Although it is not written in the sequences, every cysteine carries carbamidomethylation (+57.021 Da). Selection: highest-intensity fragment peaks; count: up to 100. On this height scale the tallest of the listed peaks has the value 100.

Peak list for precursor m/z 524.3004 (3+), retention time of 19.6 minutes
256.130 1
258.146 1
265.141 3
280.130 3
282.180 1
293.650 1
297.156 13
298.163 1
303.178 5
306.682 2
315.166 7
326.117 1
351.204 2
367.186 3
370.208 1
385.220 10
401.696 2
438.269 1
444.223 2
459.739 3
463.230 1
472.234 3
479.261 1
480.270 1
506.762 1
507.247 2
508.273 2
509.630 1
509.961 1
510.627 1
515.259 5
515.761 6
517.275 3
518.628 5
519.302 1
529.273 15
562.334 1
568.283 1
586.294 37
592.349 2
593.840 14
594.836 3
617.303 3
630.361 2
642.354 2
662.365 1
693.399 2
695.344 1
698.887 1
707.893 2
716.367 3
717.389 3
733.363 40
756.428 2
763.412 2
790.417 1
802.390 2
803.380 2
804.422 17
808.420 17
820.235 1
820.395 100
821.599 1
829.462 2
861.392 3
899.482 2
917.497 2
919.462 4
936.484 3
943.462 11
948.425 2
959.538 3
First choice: RLDARPVTTLCIR, 0.90
PTMs: only the fixed ones; Calculated monoisotopic mass: 1569.8773 Da; Matched intensity: 11%; Taxon: Myxococcus xanthus; Neutral mass: 1569.879 Da
Ion assignments: 662.37 (y5), 763.41 (y6 +T), 959.54 (y8 +PV), 480.27 (y8²⁺), 593.84 (y10²⁺ +AR), 707.89 (y12²⁺ +LD), 385.22 (b3 +RLD), 306.68 (b5²⁺ +AR), 562.33 (b10²⁺), 642.35 (b11²⁺ +C), 698.89 (b12²⁺ +I), 518.63 (precursor-NH3³⁺)
Another precursor seems to contribute: NLSFGPEGAR, 2+, precursor 524.26. Ions: 303.18 (y3), 315.17 (b3), 529.27 (y5), 586.29 (y6), 733.36 (y7), 820.40 (y8)

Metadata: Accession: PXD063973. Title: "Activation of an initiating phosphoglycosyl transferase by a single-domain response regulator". Species: Myxococcus xanthus DK 1622. Recorded for this sample: strain: DK1622 background; material: cells. Digestion enzyme: trypsin. Instrument: Orbitrap Exploris 480; fragmentation: HCD.